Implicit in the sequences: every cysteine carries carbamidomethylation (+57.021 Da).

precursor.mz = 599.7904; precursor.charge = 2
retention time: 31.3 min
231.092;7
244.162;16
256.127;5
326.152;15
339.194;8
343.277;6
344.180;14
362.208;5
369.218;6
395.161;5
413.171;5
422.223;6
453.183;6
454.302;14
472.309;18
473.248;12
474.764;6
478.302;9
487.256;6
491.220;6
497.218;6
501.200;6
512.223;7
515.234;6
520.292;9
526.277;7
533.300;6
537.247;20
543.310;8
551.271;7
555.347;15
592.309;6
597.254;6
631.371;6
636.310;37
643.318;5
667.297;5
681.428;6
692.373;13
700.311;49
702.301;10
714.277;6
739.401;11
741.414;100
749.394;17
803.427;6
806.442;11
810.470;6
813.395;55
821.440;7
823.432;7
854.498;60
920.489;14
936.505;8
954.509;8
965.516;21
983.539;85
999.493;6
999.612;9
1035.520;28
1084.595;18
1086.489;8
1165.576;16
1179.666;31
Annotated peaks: {"478.302": "y4+", "806.442": "y7+", "920.489": "y8+", "1035.520": "y9+"}
Proposed peptide: YDNNDVAIFK (confidence 0.90)
Mods: none
Monoisotopic mass: 1197.5666 Da
Error: -0.3 ppm
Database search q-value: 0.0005
Taxon: Flavobacterium johnsoniae
Order not shown by the fragments: N4-V6, A7-K10
Another precursor seems to contribute: LTELGETPIPK/2 at m/z 599.34, with b3+ 344.180, y4+ 454.302, y5+ 555.347, y7+ 741.414, y8+ 854.498, b9+ 954.509, y9+ 983.539, y10+ 1084.595

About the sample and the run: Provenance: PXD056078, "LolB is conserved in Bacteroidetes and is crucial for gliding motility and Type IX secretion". Derived from Flavobacterium johnsoniae. Digested with trypsin. The mass spectrometer used for acquisition was timsTOF Pro.